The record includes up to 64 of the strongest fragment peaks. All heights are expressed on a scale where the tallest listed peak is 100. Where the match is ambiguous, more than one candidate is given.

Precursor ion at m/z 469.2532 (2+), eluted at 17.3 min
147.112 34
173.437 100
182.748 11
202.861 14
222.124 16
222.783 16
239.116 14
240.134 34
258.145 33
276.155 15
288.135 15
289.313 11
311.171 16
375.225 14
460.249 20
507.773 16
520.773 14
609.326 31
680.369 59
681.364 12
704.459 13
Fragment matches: 147.112 (y1), 240.134 (b2-H2O), 258.145 (b2), 276.155 (y2), 311.171 (b3-H2O), 375.225 (y3), 460.249 (precursor-H2O++), 609.326 (y5), 680.369 (y6)
Assignment: EKASFVEK [99%]
Error: +0.2 ppm; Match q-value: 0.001; From protein: Farnesyl diphosphate synthase (ispA, Q18B64); Location: 9-16; Species: Clostridioides difficile; Neutral mass: 936.492 Da; Residues whose order the peaks leave open: E1-K2, S4-F5

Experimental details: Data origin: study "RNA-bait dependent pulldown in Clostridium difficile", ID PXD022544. This one is from Clostridioides difficile 630. Sample details: strain: 630; material: cell lysate; extract: RNA-bait pull-down eluate (streptavidin beads). Protease: trypsin. The instrument was Orbitrap Fusion, and the fragmentation method was HCD.